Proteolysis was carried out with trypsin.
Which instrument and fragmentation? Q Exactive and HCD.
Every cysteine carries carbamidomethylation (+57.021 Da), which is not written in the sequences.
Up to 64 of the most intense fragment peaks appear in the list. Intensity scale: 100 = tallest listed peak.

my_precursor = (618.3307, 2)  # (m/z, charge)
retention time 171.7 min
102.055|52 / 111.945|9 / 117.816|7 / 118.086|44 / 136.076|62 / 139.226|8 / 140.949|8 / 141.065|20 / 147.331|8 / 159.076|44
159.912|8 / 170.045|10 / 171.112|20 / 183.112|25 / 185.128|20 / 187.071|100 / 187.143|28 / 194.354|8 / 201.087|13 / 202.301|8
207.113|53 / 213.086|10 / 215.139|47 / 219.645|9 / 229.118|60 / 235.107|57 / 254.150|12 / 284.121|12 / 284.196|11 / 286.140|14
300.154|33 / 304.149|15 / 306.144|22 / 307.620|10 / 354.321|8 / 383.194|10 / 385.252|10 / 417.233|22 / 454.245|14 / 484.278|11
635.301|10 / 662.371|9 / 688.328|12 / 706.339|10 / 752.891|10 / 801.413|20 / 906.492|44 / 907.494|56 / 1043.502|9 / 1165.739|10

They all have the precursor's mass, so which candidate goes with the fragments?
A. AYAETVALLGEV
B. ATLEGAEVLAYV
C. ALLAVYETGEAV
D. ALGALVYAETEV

The answer is A, AYAETVALLGEV. Matches (b and y ions) = 7 for A, 1 for B, 2 for C and 2 for D.

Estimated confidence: very strong
Fragment matches:
mz,ion
102.055,imm. E
118.086,y1
136.076,imm. Y
207.113,a2
229.118,y2-H2O
235.107,b2
284.196,int. VAL
286.140,y3-H2O
300.154,int. LGE
304.149,y3
306.144,b3
417.233,y4
635.301,b6
688.328,b7-H2O
706.339,b7
801.413,b8-H2O